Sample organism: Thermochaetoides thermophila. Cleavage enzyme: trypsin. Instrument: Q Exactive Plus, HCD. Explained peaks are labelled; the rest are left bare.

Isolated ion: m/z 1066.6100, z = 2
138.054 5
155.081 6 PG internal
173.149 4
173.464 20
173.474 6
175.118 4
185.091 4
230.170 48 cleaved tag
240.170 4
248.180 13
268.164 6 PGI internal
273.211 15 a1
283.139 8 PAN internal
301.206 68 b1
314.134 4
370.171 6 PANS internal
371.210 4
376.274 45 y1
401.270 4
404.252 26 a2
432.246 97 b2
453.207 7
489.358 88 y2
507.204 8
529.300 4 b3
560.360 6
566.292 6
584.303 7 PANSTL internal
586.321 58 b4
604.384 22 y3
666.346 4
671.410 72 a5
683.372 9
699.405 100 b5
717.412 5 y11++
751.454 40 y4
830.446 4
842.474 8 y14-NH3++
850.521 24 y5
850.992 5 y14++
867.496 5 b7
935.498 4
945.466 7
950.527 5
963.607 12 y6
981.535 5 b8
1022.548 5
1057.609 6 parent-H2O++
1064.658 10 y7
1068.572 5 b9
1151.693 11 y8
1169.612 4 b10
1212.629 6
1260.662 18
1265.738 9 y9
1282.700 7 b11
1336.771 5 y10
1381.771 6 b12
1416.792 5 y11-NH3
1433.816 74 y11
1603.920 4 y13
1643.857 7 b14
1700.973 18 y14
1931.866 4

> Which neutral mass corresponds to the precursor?
2131.205 Da = 2 × (m/z − 1.00728).

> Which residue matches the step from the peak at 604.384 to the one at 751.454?
Here the gap is 147.070, a match for phenylalanine (F) with its residue mass of 147.068.

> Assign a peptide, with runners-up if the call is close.
(tmt)-AMPGIPANSTLVFDIK(tmt)
Confidence: 99%
Other candidates: nothing close

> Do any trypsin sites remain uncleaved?
There are none.